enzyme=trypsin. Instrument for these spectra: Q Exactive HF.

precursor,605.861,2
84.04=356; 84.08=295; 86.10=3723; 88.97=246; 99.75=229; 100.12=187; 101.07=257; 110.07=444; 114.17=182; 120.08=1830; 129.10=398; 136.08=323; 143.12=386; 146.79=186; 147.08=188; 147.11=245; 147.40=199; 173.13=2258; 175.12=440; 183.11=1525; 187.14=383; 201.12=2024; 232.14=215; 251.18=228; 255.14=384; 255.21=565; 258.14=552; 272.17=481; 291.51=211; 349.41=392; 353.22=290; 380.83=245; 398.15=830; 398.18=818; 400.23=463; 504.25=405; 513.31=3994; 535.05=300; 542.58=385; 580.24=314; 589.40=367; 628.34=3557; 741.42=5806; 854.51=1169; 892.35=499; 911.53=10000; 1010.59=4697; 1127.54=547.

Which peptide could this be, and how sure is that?
* VTVGLLDLQPR, near certain

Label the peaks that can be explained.
  911.53 y8
  741.42 y6
  1010.59 y9
  513.31 y4
  86.10 L/I immonium
  628.34 y5
  173.13 a2
  201.12 b2
  183.11 b2-H2O
  854.51 y7
  258.14 internal TVG
  272.17 y2
  400.23 y3
  175.12 y1
  255.14 y2-NH3
  84.04 Q-NH3 immonium
  101.07 Q immonium

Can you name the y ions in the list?
y1, y2, y3, y4, y5, y6, y7, y8 and y9.